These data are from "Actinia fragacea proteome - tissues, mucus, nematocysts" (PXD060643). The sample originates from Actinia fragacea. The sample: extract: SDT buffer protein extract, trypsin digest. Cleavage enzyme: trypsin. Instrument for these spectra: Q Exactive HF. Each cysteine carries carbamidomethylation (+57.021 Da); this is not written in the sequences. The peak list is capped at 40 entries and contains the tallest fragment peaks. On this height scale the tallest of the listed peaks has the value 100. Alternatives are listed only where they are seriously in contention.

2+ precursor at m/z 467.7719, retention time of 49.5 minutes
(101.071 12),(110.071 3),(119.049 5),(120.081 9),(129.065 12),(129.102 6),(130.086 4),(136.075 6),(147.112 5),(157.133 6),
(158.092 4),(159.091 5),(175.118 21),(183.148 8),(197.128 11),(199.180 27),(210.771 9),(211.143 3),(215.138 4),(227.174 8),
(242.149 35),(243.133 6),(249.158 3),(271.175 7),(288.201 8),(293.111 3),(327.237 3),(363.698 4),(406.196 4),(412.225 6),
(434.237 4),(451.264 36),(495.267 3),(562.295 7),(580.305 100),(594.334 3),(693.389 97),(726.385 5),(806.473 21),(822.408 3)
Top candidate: GALLEYLR
Reliability: very strong, 99%
Formula: C43H71N11O12; Precursor mass error: +0.9 ppm; Share of listed intensity explained: 80%; Bonds covered: 6 of 7; Measured neutral mass: 933.529 Da
Peaks accounted for: 580.305 is y4; 693.389 is y5; 451.264 is y3; 242.149 is b3; 199.180 is internal LL-CO; 175.118 is y1; 806.473 is y6; 101.071 is a2; 129.065 is b2; 227.174 is internal LL; 288.201 is y2; 562.295 is y4-H2O; 271.175 is y2-NH3; 136.075 is imm(Y); 243.133 is internal LE; 406.196 is internal LEY; 158.092 is y1-NH3; 215.138 is internal LE-CO; 434.237 is y3-NH3; 293.111 is internal EY